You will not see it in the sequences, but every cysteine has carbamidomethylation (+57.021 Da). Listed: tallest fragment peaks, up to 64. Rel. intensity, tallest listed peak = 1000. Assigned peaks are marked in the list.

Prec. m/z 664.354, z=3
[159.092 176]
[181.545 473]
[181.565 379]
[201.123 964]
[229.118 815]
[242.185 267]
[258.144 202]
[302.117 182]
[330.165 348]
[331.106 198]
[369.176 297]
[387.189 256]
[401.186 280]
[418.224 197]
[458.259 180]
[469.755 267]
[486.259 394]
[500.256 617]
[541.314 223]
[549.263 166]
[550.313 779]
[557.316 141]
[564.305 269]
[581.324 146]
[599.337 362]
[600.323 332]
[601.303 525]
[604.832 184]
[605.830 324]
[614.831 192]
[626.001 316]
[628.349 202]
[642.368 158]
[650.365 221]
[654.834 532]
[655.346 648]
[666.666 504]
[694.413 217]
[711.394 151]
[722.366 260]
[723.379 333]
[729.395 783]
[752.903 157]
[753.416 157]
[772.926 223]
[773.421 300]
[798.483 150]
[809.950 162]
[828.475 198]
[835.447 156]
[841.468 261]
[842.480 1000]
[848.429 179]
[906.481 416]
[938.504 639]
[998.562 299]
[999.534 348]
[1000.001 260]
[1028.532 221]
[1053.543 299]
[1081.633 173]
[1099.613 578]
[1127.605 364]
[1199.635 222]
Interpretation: unassigned

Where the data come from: The sample was sourced from Mus musculus. Urea lysis, TCEP reduction, iodoacetamide alkylation, overnight trypsin digestion, C18 ZipTip desalting; nano-LC C18 50 cm column, 190 min gradient, Orbitrap Fusion Eclipse, positive mode, data-dependent HCD, label-free. Recorded for this sample: strain: immortalized bone-marrow-derived macrophages (iBMDM); material: cells; genotype: wild type; treatment: Pam3CSK4 priming then transfected Kdo2-lipid A (double stimulation); time: 6 h priming then 24 h transfection. Proteins were proteolysed with trypsin. Acquired with HCD fragmentation.